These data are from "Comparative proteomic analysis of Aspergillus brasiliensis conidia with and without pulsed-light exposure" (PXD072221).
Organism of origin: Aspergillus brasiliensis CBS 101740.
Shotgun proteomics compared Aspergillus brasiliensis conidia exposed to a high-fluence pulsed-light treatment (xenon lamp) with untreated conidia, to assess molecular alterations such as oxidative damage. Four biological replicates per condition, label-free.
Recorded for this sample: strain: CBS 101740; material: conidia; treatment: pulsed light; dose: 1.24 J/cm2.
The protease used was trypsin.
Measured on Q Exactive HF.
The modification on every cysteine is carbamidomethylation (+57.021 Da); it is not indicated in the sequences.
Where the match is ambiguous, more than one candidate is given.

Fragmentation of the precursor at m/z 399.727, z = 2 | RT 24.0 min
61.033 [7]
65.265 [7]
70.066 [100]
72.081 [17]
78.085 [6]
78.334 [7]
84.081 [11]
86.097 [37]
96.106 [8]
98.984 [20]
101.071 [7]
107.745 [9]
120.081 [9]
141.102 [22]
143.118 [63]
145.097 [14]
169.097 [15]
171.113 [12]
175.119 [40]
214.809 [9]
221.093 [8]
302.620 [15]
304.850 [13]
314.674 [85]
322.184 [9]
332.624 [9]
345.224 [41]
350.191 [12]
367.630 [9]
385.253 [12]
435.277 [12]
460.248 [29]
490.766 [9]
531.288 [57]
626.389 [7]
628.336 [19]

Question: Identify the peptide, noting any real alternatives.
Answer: GIPADGLR (98%)

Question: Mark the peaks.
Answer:
70.066,imm P
314.674,y6 2+
143.118,a2
531.288,y5
345.224,y3
175.119,y1
86.097,imm L/I
460.248,y4
141.102,internal PA-CO
628.336,y6
169.097,internal PA
171.113,b2

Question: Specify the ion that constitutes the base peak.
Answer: At m/z 70.066 the ion is imm P, which denotes the immonium ion of proline.

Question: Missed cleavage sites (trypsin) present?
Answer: Zero.

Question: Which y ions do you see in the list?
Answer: y1, y3, y4, y5 and y6.

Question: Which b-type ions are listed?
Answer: b2.